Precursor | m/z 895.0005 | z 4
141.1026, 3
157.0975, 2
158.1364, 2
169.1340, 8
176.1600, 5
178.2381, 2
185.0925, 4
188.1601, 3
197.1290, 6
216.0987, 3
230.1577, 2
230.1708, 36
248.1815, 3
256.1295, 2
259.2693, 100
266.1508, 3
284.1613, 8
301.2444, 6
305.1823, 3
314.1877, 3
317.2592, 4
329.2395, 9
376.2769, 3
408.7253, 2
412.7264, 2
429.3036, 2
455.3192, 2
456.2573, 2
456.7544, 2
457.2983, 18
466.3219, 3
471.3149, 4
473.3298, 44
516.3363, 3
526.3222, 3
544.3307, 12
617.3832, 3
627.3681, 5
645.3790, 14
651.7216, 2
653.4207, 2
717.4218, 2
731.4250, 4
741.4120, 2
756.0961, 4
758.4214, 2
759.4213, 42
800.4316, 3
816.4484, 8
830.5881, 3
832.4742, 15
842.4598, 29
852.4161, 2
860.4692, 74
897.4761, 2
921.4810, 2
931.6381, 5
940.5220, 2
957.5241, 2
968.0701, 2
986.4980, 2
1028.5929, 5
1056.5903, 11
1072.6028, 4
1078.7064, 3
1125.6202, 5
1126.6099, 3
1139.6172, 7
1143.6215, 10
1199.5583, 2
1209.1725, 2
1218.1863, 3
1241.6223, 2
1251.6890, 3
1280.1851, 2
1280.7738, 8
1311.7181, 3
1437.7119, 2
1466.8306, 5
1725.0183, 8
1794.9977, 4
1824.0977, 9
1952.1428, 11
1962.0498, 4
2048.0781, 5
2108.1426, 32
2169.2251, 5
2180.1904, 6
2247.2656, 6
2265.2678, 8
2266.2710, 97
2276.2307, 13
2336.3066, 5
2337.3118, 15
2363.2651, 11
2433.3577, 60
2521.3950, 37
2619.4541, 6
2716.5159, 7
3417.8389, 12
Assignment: (+229.16)-VQSTNTPVSPAPSEEK(+229.16)GEW(+15.99)FTK(+229.16)PK(+229.16), probability 0.90
Modified residues: a TMT 6/10/11-plex tag on the N-terminus, a TMT 6/10/11-plex tag on K16, oxidation on W19, a TMT 6/10/11-plex tag on K22 and a TMT 6/10/11-plex tag on K24
Calculated mass: 3575.9647 Da
Precursor error: +2.3 ppm
Intensity explained: 60%
Cleavages seen: 20 of 23
Protein: Ribonuclease R (rnr, O32231)
Residues: 736-759
Residues the ladder does not order: S13-E14, K16-E18
Matched peaks:
| m/z | ion |
|---|---|
| 157.0975 | int SP-CO |
| 169.1340 | int PV-CO |
| 185.0925 | int SP |
| 197.1290 | int PV |
| 216.0987 | int QS |
| 230.1708 | cleaved tag |
| 256.1295 | int SPA |
| 266.1508 | int PAP |
| 284.1613 | int PVS |
| 301.2444 | a(1) |
| 329.2395 | b(1) |
| 376.2769 | y(1) |
| 429.3036 | a(2) |
| 455.3192 | y(2)-H2O |
| 457.2983 | b(2) |
| 466.3219 | y(4)^2 |
| 473.3298 | y(2) |
| 516.3363 | a(3) |
| 526.3222 | b(3)-H2O |
| 544.3307 | b(3) |
| 617.3832 | a(4) |
| 627.3681 | b(4)-H2O |
| 645.3790 | b(4) |
| 651.7216 | y(10)^3 |
| 731.4250 | a(5) |
| 741.4120 | b(5)-H2O |
| 756.0961 | y(13)^3 |
| 759.4213 | b(5) |
| 800.4316 | int PSEEK(+229.16) |
| 830.5881 | y(3) |
| 832.4742 | a(6) |
| 842.4598 | b(6)-H2O |
| 860.4692 | b(6) |
| 931.6381 | y(4) |
| 957.5241 | b(7) |
| 968.0701 | y(10)-H2O^2 |
| 1028.5929 | a(8) |
| 1056.5903 | b(8) |
| 1078.7064 | y(5) |
| 1125.6202 | b(9)-H2O |
| 1143.6215 | b(9) |
| 1209.1725 | y(15)-NH3^2 |
| 1241.6223 | b(19)-NH3^2 |
| 1280.7738 | y(6) |
| 1311.7181 | b(11) |
| 1824.0977 | y(9) |
| 2169.2251 | y(12) |
| 2266.2710 | y(13) |
| 2337.3118 | y(14) |
| 2521.3950 | y(16) |

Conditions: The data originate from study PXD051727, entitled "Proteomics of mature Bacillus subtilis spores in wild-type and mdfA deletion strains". Source species: Bacillus subtilis PY79. Experimental condition: strain: PY79; material: mature spores; extract: high pH reversed-phase peptide fraction; fraction: 6. Protease: trypsin. The instrument was Orbitrap Fusion.